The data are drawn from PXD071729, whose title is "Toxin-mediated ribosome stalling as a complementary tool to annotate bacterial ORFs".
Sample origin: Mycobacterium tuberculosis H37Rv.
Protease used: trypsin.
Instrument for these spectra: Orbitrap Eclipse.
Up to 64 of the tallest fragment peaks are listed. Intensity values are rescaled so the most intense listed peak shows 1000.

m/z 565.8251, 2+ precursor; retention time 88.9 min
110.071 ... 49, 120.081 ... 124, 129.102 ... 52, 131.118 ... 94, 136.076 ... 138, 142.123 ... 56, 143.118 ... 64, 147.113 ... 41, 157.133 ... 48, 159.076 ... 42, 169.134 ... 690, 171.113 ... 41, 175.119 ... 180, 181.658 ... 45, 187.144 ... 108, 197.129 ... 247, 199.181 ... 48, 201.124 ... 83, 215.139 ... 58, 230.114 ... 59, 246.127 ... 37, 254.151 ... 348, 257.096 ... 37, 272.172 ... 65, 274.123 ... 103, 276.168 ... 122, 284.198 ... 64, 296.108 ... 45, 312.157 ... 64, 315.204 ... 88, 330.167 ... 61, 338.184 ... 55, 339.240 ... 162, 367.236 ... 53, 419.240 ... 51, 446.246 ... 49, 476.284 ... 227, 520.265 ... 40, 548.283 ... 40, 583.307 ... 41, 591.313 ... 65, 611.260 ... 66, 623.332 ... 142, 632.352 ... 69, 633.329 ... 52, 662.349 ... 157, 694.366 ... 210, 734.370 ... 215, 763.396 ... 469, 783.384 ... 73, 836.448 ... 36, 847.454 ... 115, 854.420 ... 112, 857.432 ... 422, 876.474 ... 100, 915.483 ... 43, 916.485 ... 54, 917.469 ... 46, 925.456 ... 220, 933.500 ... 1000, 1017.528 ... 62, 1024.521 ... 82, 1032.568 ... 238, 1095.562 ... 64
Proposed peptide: LGLLTEIDTR (90%)
Elemental formula: C49H87N13O17
Mass error: +1.2 ppm
Intensity explained: 10%
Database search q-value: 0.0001
Protein's organism: Mycobacterium tuberculosis
Observed mass: 1129.636 Da
Stretches of unproven order: L1-G2, T5-D8
Fragment annotation: y1 175.12, y2 276.17, y6 734.37, y7 847.45, b2 171.11, b3 284.20, a2 143.12
Likely interfering peptide: LTDLSAAVAAAEHMPAK (3+), giving y1 147.11, b2 215.14, y3 315.20, b3 330.17, y4 446.25, y5 583.31, y7 783.38, y8 854.42, y9 925.46, y10 1024.52, y11 1095.56